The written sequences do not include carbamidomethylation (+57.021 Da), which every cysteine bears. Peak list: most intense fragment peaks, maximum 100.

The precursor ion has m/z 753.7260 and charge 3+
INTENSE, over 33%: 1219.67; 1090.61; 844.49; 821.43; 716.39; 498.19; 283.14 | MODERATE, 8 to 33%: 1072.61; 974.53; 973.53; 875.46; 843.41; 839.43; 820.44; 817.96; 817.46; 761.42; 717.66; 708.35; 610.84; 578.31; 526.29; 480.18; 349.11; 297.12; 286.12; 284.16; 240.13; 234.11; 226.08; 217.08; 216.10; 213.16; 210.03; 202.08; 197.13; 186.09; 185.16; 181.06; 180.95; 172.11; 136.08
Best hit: [Gln->pyro-Glu]-QNANSQLSTLFVEKPQTGSVK - highly likely
PTMs: cyclisation to pyroglutamate on the N-terminus
Chemical formula: C98H159N27O34
Monoisotopic mass: 2258.1543 Da
Error: +0.8 ppm
Matched intensity: 39%
Bonds covered: 9 of 20
Protein match: Myosin-binding protein C, slow-type (Mybpc1, A0A571BEN1)
Protein positions: 37-57
Marked peaks: {"716.39": "y7+", "844.49": "y8+", "1219.67": "y11+", "498.19": "b5+", "297.12": "b3+", "817.96": "y15++ M+1", "817.46": "y15++", "1072.61": "y10+", "226.08": "b2+", "974.53": "y9+ M+1", "973.53": "y9+", "480.18": "b5-H2O+"}

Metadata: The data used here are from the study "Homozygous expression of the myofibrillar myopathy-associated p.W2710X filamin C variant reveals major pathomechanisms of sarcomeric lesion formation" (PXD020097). The biological material was derived from Mus musculus. Laser microdissection of type I and II soleus fiber sarcoplasm; formic acid lysis, reduction/alkylation, tryptic digestion; ~200 ng peptides on UltiMate 3000 nano LC coupled to Q Exactive, label-free DDA; Mascot search, spectral counting. Sample conditions: material: soleus muscle fiber sarcoplasm, laser-microdissected; extract: tryptic digest. Digested with trypsin. Acquisition instrument: Q Exactive.